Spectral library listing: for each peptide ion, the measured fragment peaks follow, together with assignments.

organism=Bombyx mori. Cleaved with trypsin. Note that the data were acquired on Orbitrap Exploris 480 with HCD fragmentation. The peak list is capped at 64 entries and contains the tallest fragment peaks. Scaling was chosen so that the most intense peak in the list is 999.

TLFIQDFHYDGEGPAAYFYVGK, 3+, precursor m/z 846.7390
175.120	34	?
185.166	23	?
186.124	40	y2-H2O
187.110	21	y2-NH3
187.145	999	a2
199.145	38	?
204.135	199	y2
213.161	27	?
215.140	362	b2
226.120	30	internal GPA
227.140	23	?
233.166	155	internal LF-CO
235.144	19	?
240.136	23	internal PAA
242.151	20	internal IQ
244.094	28	internal QD
261.160	48	internal LF
273.164	21	?
283.145	38	internal YF-CO
285.134	23	internal FH
303.204	117	y3
311.140	52	internal YF
317.188	26	?
362.209	115	b3
382.176	19	internal AYF
466.269	100	y4
474.203	24	internal YFY
489.235	21	?
504.246	23	internal FIQD
508.268	32	y9++
613.337	83	y5
641.311	19	?
739.326	29	?
760.383	21	?
774.846	28	?
776.399	83	y6
788.381	31	?
837.392	28	y15++
837.889	35	b15-NH3++
910.929	19	y16++
918.477	46	y8
919.458	33	?
951.445	23	?
1015.528	42	y9
1023.481	26	?
1023.956	38	y18-NH3++
1032.468	35	y18++
1033.489	26	?
1066.463	29	?
1072.554	57	y10
1089.016	29	y19++
1089.501	44	?
1104.532	32	?
1105.496	24	?
1162.530	58	?
1252.528	39	?
1258.615	42	y12
1309.557	39	?
1373.647	44	y13
1466.675	21	b12
1536.709	50	y14
1548.681	27	?
1673.773	23	y15
1711.752	26	?
Estimated probability: 99%